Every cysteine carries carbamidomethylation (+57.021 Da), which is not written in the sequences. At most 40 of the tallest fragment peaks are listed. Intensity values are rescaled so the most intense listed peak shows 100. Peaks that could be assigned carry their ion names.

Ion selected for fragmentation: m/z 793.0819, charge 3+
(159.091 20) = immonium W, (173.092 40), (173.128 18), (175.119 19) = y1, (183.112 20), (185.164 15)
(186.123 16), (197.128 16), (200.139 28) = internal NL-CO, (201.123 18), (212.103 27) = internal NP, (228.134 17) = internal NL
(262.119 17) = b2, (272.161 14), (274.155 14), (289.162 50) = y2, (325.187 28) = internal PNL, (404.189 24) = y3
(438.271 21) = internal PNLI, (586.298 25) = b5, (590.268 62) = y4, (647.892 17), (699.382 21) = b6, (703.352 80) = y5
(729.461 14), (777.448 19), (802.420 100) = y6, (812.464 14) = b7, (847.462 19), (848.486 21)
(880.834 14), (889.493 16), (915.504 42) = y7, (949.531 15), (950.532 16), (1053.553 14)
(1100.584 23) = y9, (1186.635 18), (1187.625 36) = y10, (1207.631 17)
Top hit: FNPNLILGGTYSGQIVLWDNR
Estimated confidence: 0.99
PTMs: none
Chemical formula: C109H165N29O31
Mass error: +0.5 ppm
Cleavages seen: 13 of 20
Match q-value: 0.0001
Neutral mass: 2376.224 Da
Order taken from the database: F1-N2, P3-L5, G8-Y11, G13-Q14

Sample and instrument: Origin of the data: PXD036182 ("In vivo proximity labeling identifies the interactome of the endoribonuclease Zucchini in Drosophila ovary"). The sample under study is from Drosophila melanogaster. Digestion was done with trypsin. Data were collected with HCD fragmentation on Orbitrap Eclipse.